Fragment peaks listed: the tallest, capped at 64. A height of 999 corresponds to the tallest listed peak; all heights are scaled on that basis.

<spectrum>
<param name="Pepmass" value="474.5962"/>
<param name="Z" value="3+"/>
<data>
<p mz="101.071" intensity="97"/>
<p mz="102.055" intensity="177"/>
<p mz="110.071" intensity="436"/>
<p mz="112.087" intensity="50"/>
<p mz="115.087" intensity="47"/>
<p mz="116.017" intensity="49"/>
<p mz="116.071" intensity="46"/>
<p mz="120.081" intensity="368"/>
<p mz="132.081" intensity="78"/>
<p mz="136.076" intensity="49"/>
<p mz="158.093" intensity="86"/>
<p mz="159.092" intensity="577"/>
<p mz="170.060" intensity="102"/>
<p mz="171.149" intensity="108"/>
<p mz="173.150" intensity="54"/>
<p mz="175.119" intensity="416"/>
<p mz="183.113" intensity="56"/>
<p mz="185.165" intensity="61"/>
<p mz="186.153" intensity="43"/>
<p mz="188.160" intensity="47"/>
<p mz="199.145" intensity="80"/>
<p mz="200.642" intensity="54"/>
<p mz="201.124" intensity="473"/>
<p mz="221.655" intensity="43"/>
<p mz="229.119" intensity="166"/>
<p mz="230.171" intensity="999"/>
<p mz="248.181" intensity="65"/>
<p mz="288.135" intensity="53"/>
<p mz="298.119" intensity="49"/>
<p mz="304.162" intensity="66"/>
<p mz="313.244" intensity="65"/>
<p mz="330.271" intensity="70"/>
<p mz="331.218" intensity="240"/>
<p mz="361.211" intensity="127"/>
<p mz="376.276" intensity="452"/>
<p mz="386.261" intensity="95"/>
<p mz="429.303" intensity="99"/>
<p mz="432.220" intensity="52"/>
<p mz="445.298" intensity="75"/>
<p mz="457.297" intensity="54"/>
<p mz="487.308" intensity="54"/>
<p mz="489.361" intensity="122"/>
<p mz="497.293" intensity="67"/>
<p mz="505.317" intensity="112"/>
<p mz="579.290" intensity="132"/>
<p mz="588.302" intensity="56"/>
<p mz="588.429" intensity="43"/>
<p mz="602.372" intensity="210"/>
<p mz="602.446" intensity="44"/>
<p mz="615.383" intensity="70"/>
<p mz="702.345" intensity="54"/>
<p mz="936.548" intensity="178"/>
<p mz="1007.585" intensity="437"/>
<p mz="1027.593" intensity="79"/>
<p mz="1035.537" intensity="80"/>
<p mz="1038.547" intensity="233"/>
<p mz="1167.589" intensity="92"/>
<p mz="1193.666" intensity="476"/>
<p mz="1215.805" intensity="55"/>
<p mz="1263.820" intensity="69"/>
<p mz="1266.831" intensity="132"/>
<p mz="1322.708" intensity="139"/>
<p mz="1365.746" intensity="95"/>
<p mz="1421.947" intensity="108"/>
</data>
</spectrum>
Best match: VEWAK(tmt)FQER
Estimated confidence: 99%
Mods: a TMT 6/10/11-plex tag on K5
Molecular formula: C63[13C]4H101N16[15N]O17
Calculated monoisotopic mass: 1420.7666 Da
Precursor error: +0.1 ppm
Explained intensity: 52%
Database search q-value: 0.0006
From protein: Splicing factor 3A subunit 1 (SF3A1, Q15459)
Residues: 247-255
Protein's organism: Homo sapiens
Residues whose order the peaks leave open: none
Fragment matches: immonium Q (101.071) | immonium E (102.055) | immonium R-NH3 (112.087) | immonium F (120.081) | y1-NH3 (158.093) | immonium W (159.092) | y1 (175.119) | a2 (201.124) | b2 (229.119) | tag ion (230.171) | y2 (304.162) | y3 (432.220) | y4 (579.290) | int WAK(tmt) (615.383) | y5 (936.548) | y6 (1007.585) | y7 (1193.666) | y8 (1322.708)

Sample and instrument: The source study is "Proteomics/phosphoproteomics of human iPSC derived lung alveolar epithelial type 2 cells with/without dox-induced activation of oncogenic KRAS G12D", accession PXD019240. The sample was taken from Homo sapiens. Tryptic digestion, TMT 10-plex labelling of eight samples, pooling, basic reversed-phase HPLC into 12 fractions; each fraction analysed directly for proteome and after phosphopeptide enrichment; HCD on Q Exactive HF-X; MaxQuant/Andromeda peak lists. Experimental condition: strain: iPSC line with NKX2-1 GFP and SFTPC tdTomato reporters; material: iPSC-derived alveolar epithelial type 2 cells; genotype: doxycycline-inducible KRAS G12D in AAVS1; extract: whole proteome; tmt mix: doxycycline vs vehicle. Digestion: trypsin. MS/MS acquired on Q Exactive HF-X. Multiply charged fragments may be listed at their singly charged m/z, since the data were charge-deconvoluted.